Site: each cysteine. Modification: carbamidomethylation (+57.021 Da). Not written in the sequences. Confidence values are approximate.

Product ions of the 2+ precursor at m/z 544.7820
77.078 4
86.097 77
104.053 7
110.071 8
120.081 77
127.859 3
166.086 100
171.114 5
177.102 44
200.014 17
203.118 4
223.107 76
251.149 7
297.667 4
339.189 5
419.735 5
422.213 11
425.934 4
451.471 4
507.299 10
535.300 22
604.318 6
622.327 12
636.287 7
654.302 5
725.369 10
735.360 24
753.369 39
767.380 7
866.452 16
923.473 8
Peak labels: y1+ = 166.086, imm L/I = 86.097, imm F = 120.081, y2+ = 223.107, b7+ = 753.369, b7-H2O+ = 735.360, b5+ = 535.300, b8+ = 866.452, b6+ = 622.327, b4+ = 422.213, a7+ = 725.369, a5+ = 507.299, imm H = 110.071, b9+ = 923.473, imm M = 104.053, HI internal = 251.149, b6-H2O+ = 604.318, IG internal = 171.114
Top hit: VGQHISMIGF
Assignment confidence: 0.99
Could also be: -
Modifications: none; Chemical formula: C49H77N13O13S; Monoisotopic mass: 1087.5485 Da; Error: +0.9 ppm; Intensity explained: 82%; Neutral mass: 1087.549 Da

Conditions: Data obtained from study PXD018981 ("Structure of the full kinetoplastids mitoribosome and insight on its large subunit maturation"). The study's record names Leishmania tarentolae and Trypanosoma cruzi cruzi. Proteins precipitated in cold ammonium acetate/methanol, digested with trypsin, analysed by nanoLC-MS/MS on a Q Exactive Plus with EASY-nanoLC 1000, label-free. Protease for the digest: trypsin.